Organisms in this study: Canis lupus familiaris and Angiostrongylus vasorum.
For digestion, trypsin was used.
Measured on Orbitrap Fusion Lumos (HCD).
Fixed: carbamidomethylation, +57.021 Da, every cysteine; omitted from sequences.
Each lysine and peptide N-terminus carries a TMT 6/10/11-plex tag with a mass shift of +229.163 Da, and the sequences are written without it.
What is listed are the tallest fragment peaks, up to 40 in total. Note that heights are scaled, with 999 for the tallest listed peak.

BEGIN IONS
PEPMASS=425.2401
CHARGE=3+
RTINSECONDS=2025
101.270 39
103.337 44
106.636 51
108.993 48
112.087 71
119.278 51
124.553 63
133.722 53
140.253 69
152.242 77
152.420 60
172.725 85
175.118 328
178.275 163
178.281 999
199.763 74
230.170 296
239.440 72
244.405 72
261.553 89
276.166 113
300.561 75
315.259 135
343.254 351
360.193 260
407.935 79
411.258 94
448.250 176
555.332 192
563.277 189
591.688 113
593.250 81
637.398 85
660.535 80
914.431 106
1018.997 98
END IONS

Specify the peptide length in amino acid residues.
Its length is 9 residues.

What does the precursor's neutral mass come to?
1272.698 Da, found by subtracting 1.00728 from the m/z and multiplying the difference by 3.

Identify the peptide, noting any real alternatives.
LPDRDTATR
Confidence in the match: firm, 99%

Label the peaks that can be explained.
112.087,imm. R-NH3
175.118,y1
230.170,tag ion
276.166,y2
315.259,a1
343.254,b1
360.193,y6²⁺
448.250,y4
555.332,b3
563.277,y5
914.431,y8-NH3

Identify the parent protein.
Prothrombin (F2, A0A8C0PX10, Canis lupus), residues 482 to 490.

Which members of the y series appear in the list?
y1, y2, y4, y5 and y6.

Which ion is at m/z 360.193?
Peak at m/z 360.193, assigned y6²⁺: the last 6 residues (RDTATR), charge 2+.

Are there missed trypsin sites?
1, after R4.